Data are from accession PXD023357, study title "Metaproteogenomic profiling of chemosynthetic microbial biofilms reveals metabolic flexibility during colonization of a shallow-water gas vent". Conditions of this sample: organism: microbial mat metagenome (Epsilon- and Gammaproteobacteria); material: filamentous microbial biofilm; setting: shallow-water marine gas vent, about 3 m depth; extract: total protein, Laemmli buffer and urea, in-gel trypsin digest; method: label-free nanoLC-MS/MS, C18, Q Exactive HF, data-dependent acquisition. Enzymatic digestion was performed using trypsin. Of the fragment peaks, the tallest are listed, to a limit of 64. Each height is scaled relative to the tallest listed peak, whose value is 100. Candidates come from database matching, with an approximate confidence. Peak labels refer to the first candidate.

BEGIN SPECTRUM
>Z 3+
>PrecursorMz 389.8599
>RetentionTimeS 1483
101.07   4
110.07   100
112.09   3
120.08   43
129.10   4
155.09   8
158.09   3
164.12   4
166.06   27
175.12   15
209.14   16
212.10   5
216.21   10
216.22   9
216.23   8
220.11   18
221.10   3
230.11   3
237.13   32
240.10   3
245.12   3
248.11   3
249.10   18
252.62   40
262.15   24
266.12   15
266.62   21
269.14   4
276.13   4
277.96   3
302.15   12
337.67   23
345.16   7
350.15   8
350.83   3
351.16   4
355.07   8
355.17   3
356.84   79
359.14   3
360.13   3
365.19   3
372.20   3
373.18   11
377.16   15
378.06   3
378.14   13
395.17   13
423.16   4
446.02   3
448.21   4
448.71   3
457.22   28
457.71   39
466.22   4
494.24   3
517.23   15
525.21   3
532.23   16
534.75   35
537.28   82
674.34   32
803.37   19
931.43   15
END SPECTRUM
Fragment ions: 101.07 Imm-Q; 110.07 Imm-H; 112.09 Imm-R-NH3; 120.08 Imm-F; 158.09 y1-NH3; 175.12 y1; 209.14 a2; 237.13 b2; 245.12 y2-NH3; 262.15 y2; 266.12 int(HQ); 269.14 y4++; 276.13 int(FQ); 337.67 y5++; 356.84 y8+++; 365.19 b3; 372.20 y3-H2O; 373.18 y3-NH3; 377.16 int(HQE-H2O); 395.17 int(HQE); 457.22 y7-H2O++; 457.71 y7-NH3++; 466.22 y7++; 494.24 b4; 532.23 int(HQEH); 534.75 y8++; 537.28 y4; 674.34 y5; 803.37 y6; 931.43 y7
Top hit: VHQEHFQSR (99%)
Mods: none | Chemical formula: C50H74N18O15 | Theoretical neutral mass: 1166.5581 Da | Error: -0.2 ppm | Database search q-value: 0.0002 | Residues whose order the peaks leave open: F6-Q7